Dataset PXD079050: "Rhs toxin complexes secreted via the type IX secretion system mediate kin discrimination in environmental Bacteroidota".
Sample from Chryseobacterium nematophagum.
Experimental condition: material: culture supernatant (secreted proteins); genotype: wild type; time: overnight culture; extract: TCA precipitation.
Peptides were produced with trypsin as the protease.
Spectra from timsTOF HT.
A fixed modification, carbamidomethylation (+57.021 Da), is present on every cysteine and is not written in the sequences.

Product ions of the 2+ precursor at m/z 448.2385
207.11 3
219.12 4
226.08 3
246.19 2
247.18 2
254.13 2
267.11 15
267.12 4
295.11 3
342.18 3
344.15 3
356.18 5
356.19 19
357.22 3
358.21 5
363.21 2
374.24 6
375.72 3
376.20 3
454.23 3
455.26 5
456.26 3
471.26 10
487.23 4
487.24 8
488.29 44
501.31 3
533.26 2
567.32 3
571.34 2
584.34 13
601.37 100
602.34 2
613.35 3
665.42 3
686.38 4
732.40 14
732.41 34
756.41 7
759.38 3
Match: YMINQVK 99%
Modified residues: none | Chemical formula: C40H66N10O11S | Share of listed intensity explained: 73% | Bond coverage: 4 of 6 | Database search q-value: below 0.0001 | Neutral mass: 894.462 Da
Peaks accounted for:
207.11 3 [unknown]
219.12 4 [unknown]
226.08 3 [unknown]
246.19 2 [unknown]
247.18 2 [unknown]
254.13 2 [unknown]
267.11 15 [a2]
267.12 4 [unknown]
295.11 3 [b2]
342.18 3 [internal-NQV]
344.15 3 [unknown]
356.18 5 [unknown]
356.19 19 [internal-INQ]
357.22 3 [y3-NH3]
358.21 5 [unknown]
363.21 2 [unknown]
374.24 6 [y3]
375.72 3 [unknown]
376.20 3 [unknown]
454.23 3 [unknown]
455.26 5 [internal-INQV]
456.26 3 [unknown]
471.26 10 [y4-NH3]
487.23 4 [unknown]
487.24 8 [internal-MINQ]
488.29 44 [y4]
501.31 3 [unknown]
533.26 2 [unknown]
567.32 3 [unknown]
571.34 2 [unknown]
584.34 13 [y5-NH3]
601.37 100 [y5]
602.34 2 [unknown]
613.35 3 [unknown]
665.42 3 [unknown]
686.38 4 [unknown]
732.40 14 [unknown]
732.41 34 [y6]
756.41 7 [unknown]
759.38 3 [unknown]